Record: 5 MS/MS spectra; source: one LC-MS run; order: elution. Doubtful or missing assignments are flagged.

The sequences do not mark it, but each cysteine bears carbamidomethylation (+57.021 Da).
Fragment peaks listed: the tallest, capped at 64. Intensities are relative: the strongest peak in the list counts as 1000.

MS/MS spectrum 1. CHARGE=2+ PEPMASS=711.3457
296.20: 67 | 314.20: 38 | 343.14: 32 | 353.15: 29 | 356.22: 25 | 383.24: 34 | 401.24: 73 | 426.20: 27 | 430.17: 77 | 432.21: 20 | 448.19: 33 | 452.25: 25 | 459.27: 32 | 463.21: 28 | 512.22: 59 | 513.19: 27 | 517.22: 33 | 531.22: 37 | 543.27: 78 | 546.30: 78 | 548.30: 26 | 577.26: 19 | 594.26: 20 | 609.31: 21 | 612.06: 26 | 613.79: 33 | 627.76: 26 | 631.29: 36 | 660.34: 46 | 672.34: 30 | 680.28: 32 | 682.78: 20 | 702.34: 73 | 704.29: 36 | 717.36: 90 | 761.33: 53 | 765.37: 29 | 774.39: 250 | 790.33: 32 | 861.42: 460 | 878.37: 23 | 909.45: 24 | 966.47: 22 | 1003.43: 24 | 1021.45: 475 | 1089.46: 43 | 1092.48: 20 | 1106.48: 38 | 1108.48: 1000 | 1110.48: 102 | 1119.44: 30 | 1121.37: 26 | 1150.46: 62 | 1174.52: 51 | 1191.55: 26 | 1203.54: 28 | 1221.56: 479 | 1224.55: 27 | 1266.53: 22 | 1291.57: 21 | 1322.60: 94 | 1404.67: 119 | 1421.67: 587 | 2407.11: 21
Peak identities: {"y11": 1221.56, "b4": 448.19, "b6 +VL": 660.34, "b7 +N": 774.39, "b8 +S": 861.42, "y5-18": 543.27, "y6-17": 631.29, "y11-18": 1203.54, "y12-17": 1291.57, "b3-18": 343.14, "b4-18": 430.17, "p-18^2": 702.34}
Peptide: LSCSVLNSSPAMR
Est. probability: 85%
Competing matches: LSCSLVNSSPAMR [5%]
The peaks leave doubt about the order of one residue pair.
Share of listed intensity explained: 29%
Precursor neutral mass: 1420.677 Da

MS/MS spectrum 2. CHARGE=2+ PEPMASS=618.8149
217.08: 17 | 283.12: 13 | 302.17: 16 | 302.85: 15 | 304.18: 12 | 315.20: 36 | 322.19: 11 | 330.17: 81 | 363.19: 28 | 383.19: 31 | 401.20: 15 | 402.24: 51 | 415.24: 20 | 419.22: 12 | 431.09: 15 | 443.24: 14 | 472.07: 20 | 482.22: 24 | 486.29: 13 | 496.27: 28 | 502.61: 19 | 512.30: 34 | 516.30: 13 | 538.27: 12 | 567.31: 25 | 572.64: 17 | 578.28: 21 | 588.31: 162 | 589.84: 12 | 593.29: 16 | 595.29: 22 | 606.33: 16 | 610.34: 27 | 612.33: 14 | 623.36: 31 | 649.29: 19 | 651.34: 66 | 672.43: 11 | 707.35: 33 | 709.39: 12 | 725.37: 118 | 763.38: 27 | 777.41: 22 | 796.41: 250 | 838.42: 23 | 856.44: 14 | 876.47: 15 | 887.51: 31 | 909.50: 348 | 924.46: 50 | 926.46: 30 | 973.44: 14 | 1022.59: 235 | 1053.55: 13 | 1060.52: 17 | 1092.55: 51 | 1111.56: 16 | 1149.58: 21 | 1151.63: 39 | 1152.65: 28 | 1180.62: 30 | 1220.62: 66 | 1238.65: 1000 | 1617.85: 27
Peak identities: {"y5": 595.29, "y7^2 +VA": 383.19, "y11": 1149.58, "b2 +SE": 217.08, "b3 +L": 330.17, "b4 +A": 401.20, "y6-17": 649.29, "a3": 302.17}
Peptide: SELAAVASEFGR
Est. probability: 55%
Competing matches: none of these [45%]
Precursor neutral mass: 1235.615 Da

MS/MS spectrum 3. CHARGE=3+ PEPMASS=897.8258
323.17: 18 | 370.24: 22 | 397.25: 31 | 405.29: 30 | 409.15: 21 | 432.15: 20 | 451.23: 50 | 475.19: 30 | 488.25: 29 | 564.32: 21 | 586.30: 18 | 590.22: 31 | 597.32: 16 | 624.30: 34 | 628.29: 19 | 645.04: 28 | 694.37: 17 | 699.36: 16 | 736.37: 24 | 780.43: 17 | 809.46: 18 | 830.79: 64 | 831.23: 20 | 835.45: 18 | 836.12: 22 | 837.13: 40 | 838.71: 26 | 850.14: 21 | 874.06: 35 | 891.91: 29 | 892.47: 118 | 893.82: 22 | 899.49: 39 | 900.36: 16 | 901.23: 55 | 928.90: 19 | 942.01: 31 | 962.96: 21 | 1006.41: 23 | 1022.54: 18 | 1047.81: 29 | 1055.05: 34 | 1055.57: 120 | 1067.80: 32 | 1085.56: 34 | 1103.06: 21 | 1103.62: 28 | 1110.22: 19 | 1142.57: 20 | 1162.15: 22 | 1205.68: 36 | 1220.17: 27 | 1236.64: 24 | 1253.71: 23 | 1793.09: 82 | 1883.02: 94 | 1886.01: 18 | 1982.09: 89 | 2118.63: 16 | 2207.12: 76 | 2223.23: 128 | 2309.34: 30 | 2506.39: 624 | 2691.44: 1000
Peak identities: {"y10^2": 624.30, "y14^2": 835.45, "y15^2 +N": 892.47, "y16 +V": 1883.02, "y16^2": 942.01, "y17 +V": 1982.09, "y18^2 +Q": 1055.57, "y19 +L": 2223.23, "y22 +PSV": 2506.39, "y22^2": 1253.71, "b8": 809.46, "y19-17^2": 1103.62, "b5-18": 451.23, "b6-18": 564.32}
Peptide: GQPSVLQVVNLPIVERPVCKDSTR
Est. probability: 90%
Share of listed intensity explained: 37%
Precursor neutral mass: 2690.456 Da

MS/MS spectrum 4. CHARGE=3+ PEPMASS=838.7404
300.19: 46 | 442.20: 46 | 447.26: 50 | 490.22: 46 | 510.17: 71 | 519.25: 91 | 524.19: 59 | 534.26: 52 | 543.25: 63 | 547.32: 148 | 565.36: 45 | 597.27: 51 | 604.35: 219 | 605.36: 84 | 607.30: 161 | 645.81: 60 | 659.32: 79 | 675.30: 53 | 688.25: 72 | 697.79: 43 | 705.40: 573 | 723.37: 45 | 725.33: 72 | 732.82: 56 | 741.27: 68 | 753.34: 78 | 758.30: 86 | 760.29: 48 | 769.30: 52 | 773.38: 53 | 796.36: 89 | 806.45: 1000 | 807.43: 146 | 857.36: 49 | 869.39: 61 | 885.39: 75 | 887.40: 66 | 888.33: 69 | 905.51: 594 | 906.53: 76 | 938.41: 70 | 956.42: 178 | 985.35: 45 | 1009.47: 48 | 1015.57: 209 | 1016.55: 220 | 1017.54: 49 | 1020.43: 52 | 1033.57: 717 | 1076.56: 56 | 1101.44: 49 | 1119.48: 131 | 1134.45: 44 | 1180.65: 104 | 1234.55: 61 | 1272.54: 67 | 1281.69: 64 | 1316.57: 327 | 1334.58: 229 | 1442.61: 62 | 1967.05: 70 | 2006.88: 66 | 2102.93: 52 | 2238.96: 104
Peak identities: {"y5": 547.32, "y6 +G": 604.35, "y7 +T": 705.40, "y8 +T": 806.45, "y9 +V": 905.51, "y10 +Q": 1033.57, "y11 +F": 1180.65, "y12 +T": 1281.69, "b3 +VVT": 300.19, "b4 +F": 447.26, "b7 +CDY": 885.39, "b8 +A": 956.42, "b9 +Y": 1119.48, "b11 +NT": 1334.58, "y10-18": 1015.57, "y10-17": 1016.55, "b8-18": 938.41, "b11-18": 1316.57, "b18-18": 2006.88, "int(CDYA)": 510.17}
Peptide: VVTFCDYAYNTFQVTTGGMVLK
Est. probability: 99%
Share of listed intensity explained: 64%
Precursor neutral mass: 2513.199 Da

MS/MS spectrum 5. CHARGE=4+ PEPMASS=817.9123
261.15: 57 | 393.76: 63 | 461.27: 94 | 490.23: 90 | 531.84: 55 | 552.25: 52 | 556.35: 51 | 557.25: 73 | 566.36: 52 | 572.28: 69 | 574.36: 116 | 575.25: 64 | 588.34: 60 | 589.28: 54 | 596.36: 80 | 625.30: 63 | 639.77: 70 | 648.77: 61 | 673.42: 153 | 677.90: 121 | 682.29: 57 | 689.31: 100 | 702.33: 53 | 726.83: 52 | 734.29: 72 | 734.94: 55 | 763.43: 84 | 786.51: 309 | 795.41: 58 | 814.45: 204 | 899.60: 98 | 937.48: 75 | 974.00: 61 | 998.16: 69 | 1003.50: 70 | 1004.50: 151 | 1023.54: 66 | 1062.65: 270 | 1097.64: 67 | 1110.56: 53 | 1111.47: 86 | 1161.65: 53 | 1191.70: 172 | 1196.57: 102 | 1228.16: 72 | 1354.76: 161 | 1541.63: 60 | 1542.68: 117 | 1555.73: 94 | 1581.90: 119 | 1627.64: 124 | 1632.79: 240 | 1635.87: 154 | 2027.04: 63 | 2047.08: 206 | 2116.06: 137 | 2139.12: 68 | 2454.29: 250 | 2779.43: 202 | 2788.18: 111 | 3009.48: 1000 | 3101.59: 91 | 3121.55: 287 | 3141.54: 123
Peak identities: {"y4": 461.27, "y5 +I": 574.36, "y6 +V": 673.42, "y7 +L": 786.51, "y7^2": 393.76, "y8 +I": 899.60, "y9 +Y": 1062.65, "y9^2": 531.84, "y10 +E": 1191.70, "y10^2": 596.36, "y11 +Y": 1354.76, "y11^2": 677.90, "y14 +GGI": 1581.90, "y25": 2779.43, "y27^3 +ND": 1003.50, "y28 +I": 3121.55, "b2 +FI": 261.15, "b4 +ND": 490.23, "b9": 1111.47, "y5-18": 556.35, "y19-18": 2027.04, "b13-17^2": 726.83}
Peptide: FINDYGTHYITSGSMGGIYEYILVIDKAK
Est. probability: 90%
Share of listed intensity explained: 36%
Precursor neutral mass: 3267.620 Da

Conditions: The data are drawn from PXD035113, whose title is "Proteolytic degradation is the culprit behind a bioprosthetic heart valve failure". organism=Homo sapiens. Peptides were generated by digestion with trypsin. These spectra were measured on maXis.